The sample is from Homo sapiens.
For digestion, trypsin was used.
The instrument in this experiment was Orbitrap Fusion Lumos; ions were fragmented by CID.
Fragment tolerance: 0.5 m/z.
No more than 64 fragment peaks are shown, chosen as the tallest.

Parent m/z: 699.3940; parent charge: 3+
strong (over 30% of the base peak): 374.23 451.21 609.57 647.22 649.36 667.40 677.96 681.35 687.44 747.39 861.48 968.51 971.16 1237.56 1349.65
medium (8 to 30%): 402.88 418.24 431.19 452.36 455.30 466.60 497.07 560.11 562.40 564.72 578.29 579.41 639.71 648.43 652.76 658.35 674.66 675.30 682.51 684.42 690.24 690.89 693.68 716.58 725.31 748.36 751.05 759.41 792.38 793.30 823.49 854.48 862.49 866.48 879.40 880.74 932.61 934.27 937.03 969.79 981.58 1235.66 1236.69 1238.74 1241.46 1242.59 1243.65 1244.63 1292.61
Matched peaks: [(609.57, "y10 2+"), (451.21, "y1"), (861.48, "y6"), (747.39, "y4"), (647.22, "b11 2+"), (374.23, "y4 2+"), (1349.65, "b12"), (879.40, "b6"), (402.88, "y5 2+"), (823.49, "b15 2+"), (579.41, "y2"), (792.38, "b5"), (1235.66, "b10"), (1292.61, "b11"), (675.30, "b4-H2O or b12 2+"), (932.61, "y7"), (452.36, "y1 isotope"), (652.76, "y11 2+"), (862.49, "y6 isotope"), (748.36, "y4 isotope")]
ID: [+304.2071]-GVTMVSPSTAGGPAQK[+304.2071]
Confidence: 0.99
Mods: a TMTpro tag on the N-terminus and a TMTpro tag on K16
Elemental formula: C78[13C]14H156N20[15N]4O28S
Theoretical neutral mass: 2095.1593 Da
Mass error: +0.4 ppm
Backbone bonds with an ion: 8 of 15
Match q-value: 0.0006
Protein: E3 ubiquitin-protein ligase SH3RF1 (SH3RF1, Q7Z6J0)
Position in protein: 527-542
Protein's organism: Homo sapiens
Residues whose order the peaks leave open: G1-V5, P7-T9, P13-A14